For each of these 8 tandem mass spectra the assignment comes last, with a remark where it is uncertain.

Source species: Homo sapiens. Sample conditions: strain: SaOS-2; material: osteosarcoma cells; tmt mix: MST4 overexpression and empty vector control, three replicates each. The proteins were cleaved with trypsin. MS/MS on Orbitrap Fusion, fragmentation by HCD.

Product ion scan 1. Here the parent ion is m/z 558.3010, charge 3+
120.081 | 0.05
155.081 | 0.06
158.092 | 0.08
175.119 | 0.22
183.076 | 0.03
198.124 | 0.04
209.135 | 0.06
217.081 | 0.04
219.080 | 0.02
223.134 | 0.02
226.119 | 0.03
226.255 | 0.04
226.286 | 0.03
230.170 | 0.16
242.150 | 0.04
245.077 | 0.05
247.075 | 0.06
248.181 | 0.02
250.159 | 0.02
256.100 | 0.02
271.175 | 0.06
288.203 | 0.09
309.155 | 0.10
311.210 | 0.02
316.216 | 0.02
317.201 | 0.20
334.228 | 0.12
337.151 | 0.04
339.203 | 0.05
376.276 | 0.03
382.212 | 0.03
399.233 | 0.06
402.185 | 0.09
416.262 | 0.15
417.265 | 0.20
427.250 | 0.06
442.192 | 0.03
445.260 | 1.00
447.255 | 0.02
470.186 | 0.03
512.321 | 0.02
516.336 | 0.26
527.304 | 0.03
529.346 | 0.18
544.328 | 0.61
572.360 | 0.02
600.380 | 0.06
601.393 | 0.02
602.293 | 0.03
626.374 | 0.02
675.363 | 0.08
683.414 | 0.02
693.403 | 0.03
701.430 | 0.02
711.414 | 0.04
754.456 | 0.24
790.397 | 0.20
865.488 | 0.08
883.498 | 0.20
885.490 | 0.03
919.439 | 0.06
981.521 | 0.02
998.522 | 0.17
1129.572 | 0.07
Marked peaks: y1 at 175.119, y2 at 288.203, y3 at 416.262, y4 at 529.346, y5 at 600.380, y6 at 683.414, y7 at 754.456, y8 at 883.498, y9 at 998.522, y10 at 1129.572, b1 at 317.201, b2 at 445.260, b3 at 544.328, b4 at 675.363, b5 at 790.397, b6 at 919.439, y1-NH3 at 158.092, y2-NH3 at 271.175, y3-NH3 at 399.233, y4-NH3 at 512.321, y8-H2O at 865.488, b2-H2O at 427.250, b3-NH3 at 527.304, a2 at 417.265, a3 at 516.336, int AT(-18.01) at 155.081, int DE-CO at 217.081, int MD-CO at 219.080, int AT(-18.01)A at 226.119, int LQ at 242.150, int DE at 245.077, int MD at 247.075, int AT(-18.01)AL at 339.203, cleaved tag at 230.170
Best hit: (+229.16)-SQVMDEAT(-18.01)ALQLR (prob. 0.80)

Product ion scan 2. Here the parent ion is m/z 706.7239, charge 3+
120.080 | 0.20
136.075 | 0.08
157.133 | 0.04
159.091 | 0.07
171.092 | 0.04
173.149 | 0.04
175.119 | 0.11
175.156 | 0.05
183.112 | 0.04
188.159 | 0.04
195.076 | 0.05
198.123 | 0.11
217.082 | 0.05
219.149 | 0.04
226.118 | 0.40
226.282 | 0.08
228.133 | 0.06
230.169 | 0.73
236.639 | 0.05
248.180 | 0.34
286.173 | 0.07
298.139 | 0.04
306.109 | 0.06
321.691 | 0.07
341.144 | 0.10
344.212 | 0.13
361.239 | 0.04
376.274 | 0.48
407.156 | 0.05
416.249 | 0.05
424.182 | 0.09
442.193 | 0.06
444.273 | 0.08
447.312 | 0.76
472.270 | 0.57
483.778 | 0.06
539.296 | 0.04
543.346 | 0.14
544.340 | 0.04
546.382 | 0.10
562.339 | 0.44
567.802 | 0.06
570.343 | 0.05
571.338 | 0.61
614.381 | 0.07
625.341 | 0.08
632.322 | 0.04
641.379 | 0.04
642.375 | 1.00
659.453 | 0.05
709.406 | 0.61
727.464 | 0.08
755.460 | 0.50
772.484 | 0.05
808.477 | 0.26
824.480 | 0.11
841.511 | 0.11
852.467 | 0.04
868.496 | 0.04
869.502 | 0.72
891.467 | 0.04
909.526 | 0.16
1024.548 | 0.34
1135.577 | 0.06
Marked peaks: y1 at 376.274, y2 at 447.312, y3 at 562.339, y4 at 709.406, y5 at 808.477, y6 at 909.526, y7 at 1024.548, b1 at 344.212, b2 at 472.270, b3 at 571.338, b4 at 642.375, b5 at 755.460, b6 at 869.502, y8-NH3 at 1135.577, y8-H2O^2 at 567.802, b6-NH3 at 852.467, a2 at 444.273, a3 at 543.346, a4 at 614.381, a5 at 727.464, a6 at 841.511, int PQ-CO at 198.123, int N(+0.98)T at 217.082, int PQ at 226.118, int QV at 228.133, int PQN(+0.98) at 341.144, int PQN(+0.98)T at 442.193, imm. F at 120.080, cleaved tag at 230.169
Best hit: (+229.16)-NQVALNPQN(+0.98)TVFDAK(+229.16) (prob. 0.99)
PTMs: a TMT 6/10/11-plex tag on the N-terminus, deamidation on N9 and a TMT 6/10/11-plex tag on K15; Molecular formula: C88[13C]8H154N22[15N]2O29; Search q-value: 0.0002

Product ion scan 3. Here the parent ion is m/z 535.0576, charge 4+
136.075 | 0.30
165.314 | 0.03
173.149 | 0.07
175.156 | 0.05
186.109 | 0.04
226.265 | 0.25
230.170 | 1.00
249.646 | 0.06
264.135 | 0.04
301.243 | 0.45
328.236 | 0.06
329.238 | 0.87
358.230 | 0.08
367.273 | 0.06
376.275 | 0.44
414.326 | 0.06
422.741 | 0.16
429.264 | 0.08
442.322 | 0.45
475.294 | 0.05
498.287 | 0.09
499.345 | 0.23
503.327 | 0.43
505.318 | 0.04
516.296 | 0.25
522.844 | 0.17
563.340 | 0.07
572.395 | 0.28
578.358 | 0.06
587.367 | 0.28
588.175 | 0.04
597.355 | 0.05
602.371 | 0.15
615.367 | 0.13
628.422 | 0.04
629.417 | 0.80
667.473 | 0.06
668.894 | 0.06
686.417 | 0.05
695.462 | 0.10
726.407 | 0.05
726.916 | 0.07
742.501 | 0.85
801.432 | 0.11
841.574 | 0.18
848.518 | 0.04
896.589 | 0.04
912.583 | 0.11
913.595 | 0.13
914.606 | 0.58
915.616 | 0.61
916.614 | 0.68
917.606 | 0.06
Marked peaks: y1 at 376.275, y2^2 at 367.273, y5^2 at 522.844, y6^2 at 587.367, y7^2 at 668.894, y8^2 at 726.407, b1 at 358.230, b2 at 429.264, b3 at 516.296, b4 at 615.367, b6 at 801.432, y6-H2O^2 at 578.358, b3-H2O at 498.287, b4-H2O at 597.355, imm. Y at 136.075, cleaved tag at 230.170
Best hit: (+229.16)-QASVADYEET(-18.01)VK(+229.16)K(+229.16) (prob. 0.60); alternatively (+229.16)-QASVADYEE(-18.01)TVK(+229.16)K(+229.16) (prob. 0.25)
Positional isomers that this scan does not fully resolve.

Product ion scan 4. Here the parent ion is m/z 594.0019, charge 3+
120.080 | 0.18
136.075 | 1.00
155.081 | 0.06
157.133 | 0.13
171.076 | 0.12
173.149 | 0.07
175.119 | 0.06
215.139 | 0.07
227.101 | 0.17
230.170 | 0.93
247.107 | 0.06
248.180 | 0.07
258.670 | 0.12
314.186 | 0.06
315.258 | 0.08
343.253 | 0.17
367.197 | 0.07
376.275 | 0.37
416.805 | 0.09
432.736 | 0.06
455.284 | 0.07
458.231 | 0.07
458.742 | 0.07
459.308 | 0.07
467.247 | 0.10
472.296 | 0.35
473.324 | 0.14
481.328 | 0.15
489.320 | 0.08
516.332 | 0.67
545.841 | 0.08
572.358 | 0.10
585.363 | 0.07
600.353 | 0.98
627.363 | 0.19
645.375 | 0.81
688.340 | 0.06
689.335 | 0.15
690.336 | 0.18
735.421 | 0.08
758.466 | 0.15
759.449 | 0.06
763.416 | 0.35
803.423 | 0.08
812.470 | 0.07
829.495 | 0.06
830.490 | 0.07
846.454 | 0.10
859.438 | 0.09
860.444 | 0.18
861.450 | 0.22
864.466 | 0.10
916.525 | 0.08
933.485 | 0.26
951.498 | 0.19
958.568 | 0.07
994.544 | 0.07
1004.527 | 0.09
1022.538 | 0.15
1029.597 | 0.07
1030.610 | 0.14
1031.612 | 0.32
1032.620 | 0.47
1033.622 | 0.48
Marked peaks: y1 at 376.275, y2 at 459.308, y3 at 516.332, y3^2 at 258.670, y4 at 645.375, y5 at 758.466, y6 at 829.495, y7 at 916.525, b1 at 343.253, b2 at 472.296, b3 at 600.353, b4 at 763.416, b5 at 864.466, b6 at 951.498, b7 at 1022.538, y4-H2O at 627.363, y4-H2O^2 at 314.186, y6-NH3 at 812.470, b5-H2O at 846.454, b6-H2O at 933.485, b7-H2O at 1004.527, a1 at 315.258, a3 at 572.358, a4 at 735.421, a7 at 994.544, imm. Y at 136.075, cleaved tag at 230.170
Best hit: (+229.16)-LEQYTSAIEGT(-18.01)K(+229.16) (prob. 0.90)
PTMs: a TMT 6/10/11-plex tag on the N-terminus, dehydration on T11 and a TMT 6/10/11-plex tag on K12; Molecular formula: C74[13C]8H132N16[15N]2O25; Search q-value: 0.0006

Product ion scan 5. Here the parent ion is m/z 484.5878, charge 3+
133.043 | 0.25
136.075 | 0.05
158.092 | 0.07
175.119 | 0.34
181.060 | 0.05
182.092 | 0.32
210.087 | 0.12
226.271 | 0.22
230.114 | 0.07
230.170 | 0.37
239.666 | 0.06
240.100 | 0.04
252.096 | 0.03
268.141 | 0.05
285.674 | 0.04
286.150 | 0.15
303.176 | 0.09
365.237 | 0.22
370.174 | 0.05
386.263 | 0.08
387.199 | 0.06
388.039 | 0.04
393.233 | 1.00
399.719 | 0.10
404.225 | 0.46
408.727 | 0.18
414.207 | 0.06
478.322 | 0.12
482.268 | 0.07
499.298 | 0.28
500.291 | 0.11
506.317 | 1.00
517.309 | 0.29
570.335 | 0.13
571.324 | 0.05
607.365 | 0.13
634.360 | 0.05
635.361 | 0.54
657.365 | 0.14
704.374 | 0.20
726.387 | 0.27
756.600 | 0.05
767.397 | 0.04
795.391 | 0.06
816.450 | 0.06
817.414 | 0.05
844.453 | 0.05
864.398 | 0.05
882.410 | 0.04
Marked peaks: nothing assigned
Best hit: no confident match

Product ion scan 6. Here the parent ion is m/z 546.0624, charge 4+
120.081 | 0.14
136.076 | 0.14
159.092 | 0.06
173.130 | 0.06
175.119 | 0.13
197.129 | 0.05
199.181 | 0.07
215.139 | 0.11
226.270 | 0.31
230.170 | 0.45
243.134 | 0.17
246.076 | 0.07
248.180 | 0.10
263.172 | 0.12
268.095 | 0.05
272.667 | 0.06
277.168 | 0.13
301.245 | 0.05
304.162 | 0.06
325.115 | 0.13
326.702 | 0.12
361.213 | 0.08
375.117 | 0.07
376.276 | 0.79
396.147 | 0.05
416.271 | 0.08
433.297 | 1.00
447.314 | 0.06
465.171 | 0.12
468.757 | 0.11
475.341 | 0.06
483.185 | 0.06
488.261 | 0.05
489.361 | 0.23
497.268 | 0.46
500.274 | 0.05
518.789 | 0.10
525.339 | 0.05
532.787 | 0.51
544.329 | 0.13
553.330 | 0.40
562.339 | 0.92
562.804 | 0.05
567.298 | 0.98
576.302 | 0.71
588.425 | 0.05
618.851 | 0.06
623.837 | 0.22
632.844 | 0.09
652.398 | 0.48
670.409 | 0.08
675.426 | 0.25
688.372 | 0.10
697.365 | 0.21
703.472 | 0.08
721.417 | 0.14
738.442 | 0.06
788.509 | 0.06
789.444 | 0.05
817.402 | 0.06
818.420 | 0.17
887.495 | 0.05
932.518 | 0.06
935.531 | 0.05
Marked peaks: y1 at 376.276, y2 at 433.297, y3 at 562.339, y4 at 675.426, y5 at 788.509, b2 at 416.271, b3 at 553.330, b3^2 at 277.168, b4 at 652.398, b4^2 at 326.702, b5 at 721.417, b5^2 at 361.213, b8^2 at 468.757, b9^2 at 497.268, b10^2 at 532.787, b11^2 at 576.302, b12^2 at 632.844, b13^2 at 697.365, y3-H2O at 544.329, y3-H2O^2 at 272.667, b9-H2O^2 at 488.261, b11-H2O^2 at 567.298, b12-H2O^2 at 623.837, a1 at 301.245, a3 at 525.339, int LE-CO at 215.139, int LE at 243.134, cleaved tag at 230.170
Best hit: (+229.16)-VSHVS(-18.01)TGGGASLELLEGK(+229.16) (prob. 0.75); alternatively (+229.16)-VSHVST(-18.01)GGGASLELLEGK(+229.16) (prob. 0.15)
Positional isomers that this scan does not fully resolve.

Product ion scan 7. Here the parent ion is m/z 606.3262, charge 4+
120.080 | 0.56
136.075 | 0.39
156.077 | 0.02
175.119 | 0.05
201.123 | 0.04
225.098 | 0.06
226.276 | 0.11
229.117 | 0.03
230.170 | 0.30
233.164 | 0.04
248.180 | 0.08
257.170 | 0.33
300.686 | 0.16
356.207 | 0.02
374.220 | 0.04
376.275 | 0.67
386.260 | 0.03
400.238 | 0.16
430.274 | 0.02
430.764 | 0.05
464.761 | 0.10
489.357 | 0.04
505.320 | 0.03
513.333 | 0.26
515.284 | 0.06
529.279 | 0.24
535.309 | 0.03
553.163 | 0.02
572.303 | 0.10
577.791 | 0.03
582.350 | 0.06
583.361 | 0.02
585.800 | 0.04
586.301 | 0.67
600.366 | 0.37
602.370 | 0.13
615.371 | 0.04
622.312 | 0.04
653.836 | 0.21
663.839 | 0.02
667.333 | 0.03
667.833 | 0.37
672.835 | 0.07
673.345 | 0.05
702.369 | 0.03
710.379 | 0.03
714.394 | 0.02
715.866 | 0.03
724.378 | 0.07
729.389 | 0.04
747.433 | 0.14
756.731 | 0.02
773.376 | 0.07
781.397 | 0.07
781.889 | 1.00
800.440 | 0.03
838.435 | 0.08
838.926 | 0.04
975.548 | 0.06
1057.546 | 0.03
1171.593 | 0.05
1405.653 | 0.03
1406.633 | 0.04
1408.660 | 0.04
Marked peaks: y1 at 376.275, y2 at 513.333, y2^2 at 257.170, y3 at 600.366, y3^2 at 300.686, y4 at 747.433, y4^2 at 374.220, y5^2 at 430.764, y6 at 975.548, b3^2 at 400.238, b4^2 at 464.761, b5 at 1057.546, b5^2 at 529.279, b6 at 1171.593, b6^2 at 586.301, b7^2 at 667.833, b8^2 at 724.378, b9^2 at 781.889, b10^2 at 838.435, y3-H2O at 582.350, b6-NH3^2 at 577.791, b8-NH3^2 at 715.866, b9-NH3^2 at 773.376, int LD-CO at 201.123, int SH at 225.098, int LD at 229.117, imm. F at 120.080, imm. Y at 136.075, cleaved tag at 230.170
Best hit: (+229.16)-K(+229.16)DD(-18.01)EENYLDLFSHK(+229.16) (prob. 0.45); alternatively (+229.16)-K(+229.16)D(-18.01)DEENYLDLFSHK(+229.16) (prob. 0.45)
Positional isomers that this scan does not fully resolve.

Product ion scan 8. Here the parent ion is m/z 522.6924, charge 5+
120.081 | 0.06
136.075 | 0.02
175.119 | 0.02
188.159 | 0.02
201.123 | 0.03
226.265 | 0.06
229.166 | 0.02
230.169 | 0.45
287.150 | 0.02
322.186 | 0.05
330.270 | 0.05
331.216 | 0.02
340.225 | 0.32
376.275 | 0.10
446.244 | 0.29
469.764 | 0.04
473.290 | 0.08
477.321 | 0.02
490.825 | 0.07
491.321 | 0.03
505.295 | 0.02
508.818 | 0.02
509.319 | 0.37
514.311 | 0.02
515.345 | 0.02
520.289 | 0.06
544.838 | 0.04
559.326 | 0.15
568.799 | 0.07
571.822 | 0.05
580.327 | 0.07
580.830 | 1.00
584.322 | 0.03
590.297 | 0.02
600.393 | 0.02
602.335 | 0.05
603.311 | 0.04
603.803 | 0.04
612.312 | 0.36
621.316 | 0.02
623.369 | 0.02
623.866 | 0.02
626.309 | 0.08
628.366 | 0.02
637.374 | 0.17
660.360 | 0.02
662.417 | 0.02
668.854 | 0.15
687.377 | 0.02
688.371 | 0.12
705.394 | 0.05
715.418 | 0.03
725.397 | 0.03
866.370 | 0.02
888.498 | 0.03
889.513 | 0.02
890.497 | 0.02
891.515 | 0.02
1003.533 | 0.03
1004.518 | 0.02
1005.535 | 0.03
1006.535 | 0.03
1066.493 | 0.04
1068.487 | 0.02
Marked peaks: y1 at 376.275, y3^2 at 340.225, y6^2 at 469.764, y7^2 at 520.289, y8^2 at 568.799, y9^2 at 612.312, y10^2 at 668.854, y11^2 at 725.397, b1 at 331.216, b2 at 446.244, b3 at 559.326, b4 at 688.371, b6^2 at 580.830, b7^2 at 637.374, y2-NH3 at 515.345, y3-NH3 at 662.417, y9-H2O^2 at 603.311, y9-NH3^2 at 603.803, b5-H2O^2 at 514.311, b6-H2O^2 at 571.822, b7-H2O^2 at 628.366, int IS at 201.123, int K(+229.16)D at 473.290, int EK(+229.16)D-H2O at 584.322, int LEK(+229.16) at 600.393, int EK(+229.16)D at 602.335, int DLEK(+229.16) at 715.418, imm. F at 120.081, cleaved tag at 230.169
Best hit: (+229.16)-TDLEK(+229.16)DIISD(-18.01)TSGDFRK(+229.16) (prob. 0.60); alternatively (+229.16)-TDLEK(+229.16)DIIS(-18.01)DTSGDFRK(+229.16) (prob. 0.20); alternatively (+229.16)-TDLEK(+229.16)DIISDT(-18.01)SGDFRK(+229.16) (prob. 0.10)
Positional isomers that this scan does not fully resolve.